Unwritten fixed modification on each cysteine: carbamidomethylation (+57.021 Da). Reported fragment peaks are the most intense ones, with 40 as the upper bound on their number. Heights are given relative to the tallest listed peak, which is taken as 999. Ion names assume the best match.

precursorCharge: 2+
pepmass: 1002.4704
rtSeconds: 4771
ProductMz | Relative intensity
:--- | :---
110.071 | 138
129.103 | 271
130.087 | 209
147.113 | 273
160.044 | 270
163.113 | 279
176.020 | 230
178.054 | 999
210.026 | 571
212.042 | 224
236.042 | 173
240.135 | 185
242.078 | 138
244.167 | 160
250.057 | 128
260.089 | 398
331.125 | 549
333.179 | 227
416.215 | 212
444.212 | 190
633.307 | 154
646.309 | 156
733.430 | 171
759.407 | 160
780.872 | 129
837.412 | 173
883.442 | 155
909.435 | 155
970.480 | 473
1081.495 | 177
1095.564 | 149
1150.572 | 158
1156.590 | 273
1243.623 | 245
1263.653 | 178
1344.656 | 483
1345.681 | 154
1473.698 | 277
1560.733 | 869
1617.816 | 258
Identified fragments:
| m/z | ion |
|---|---|
| 147.113 | y1 +K |
| 633.307 | y5 |
| 883.442 | y7 +HI |
| 970.480 | y8 +S |
| 1156.590 | y10 +SV |
| 1243.623 | y11 +S |
| 1344.656 | y12 +T |
| 1473.698 | y13 +E |
| 1560.733 | y14 +S |
| 780.872 | y14++ |
| 837.412 | y15++ +L |
| 260.089 | b3 +GSD |
| 331.125 | b4 +A |
| 444.212 | b5 +L |
| 129.103 | y1-H2O |
| 130.087 | y1-NH3 |
| 242.078 | b3-H2O |
| 416.215 | a5 |
| 110.071 | H immonium |
Candidate peptides: {"GSDALSETSSVSHIEDLEK": "confident, 99%"}
Elemental formula: C82H134N22O36
Explained intensity: 52%
Protein's organism: Homo sapiens
Precursor neutral mass: 2002.926 Da

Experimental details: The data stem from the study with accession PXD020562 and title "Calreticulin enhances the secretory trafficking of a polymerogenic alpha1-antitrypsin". Biological source: Homo sapiens. Sample conditions: strain: Huh7.5; material: hepatoma cells; treatment: transfected with eYFP-ATZ; extract: GFP-Trap pull-down of eYFP-ATZ. Digestion was done with trypsin. Fragmentation used: HCD.